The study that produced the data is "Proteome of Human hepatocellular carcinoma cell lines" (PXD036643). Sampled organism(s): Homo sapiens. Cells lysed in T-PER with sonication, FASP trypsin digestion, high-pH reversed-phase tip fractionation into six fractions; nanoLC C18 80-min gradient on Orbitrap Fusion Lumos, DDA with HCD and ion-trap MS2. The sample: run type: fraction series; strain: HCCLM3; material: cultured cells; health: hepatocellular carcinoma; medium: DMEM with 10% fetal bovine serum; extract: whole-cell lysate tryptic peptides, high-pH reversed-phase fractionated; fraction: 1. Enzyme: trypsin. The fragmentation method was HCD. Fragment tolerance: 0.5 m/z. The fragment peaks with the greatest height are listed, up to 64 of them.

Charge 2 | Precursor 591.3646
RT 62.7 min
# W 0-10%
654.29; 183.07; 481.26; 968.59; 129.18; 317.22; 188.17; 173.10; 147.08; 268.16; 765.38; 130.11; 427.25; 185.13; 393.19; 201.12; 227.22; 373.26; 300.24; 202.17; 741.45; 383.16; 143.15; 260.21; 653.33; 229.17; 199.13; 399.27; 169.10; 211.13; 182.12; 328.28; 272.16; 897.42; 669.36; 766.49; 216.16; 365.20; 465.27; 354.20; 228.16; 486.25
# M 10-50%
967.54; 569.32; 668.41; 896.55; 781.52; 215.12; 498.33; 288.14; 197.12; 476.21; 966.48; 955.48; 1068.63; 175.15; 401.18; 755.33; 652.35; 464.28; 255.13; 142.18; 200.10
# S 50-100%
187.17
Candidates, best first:
1. ITADLVAPILR | almost certain, 99%
Monoisotopic mass: 1180.7180 Da
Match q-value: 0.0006
Protein match: Dual E2 ubiquitin-conjugating enzyme/E3 ubiquitin-protein ligase BIRC6 (BIRC6, Q9NR09)
Taxon: Homo sapiens
Measured neutral mass: 1180.715 Da
Cleavage: one end was not made by the enzyme
Ions assigned: 175.15 y(1); 288.14 y(2); 498.33 y(4); 569.32 y(5); 668.41 y(6); 781.52 y(7); 896.55 y(8); 967.54 y(9); 1068.63 y(10); 215.12 b(2); 481.26 y(4)-NH3; 197.12 b(2)-H2O; 268.16 b(3)-H2O; 383.16 b(4)-H2O; 187.17 a(2); 373.26 a(4); 486.25 a(5); 401.18 b(4) or y(3); 669.36 y(6) isotope; 897.42 y(8) isotope; 968.59 y(9) isotope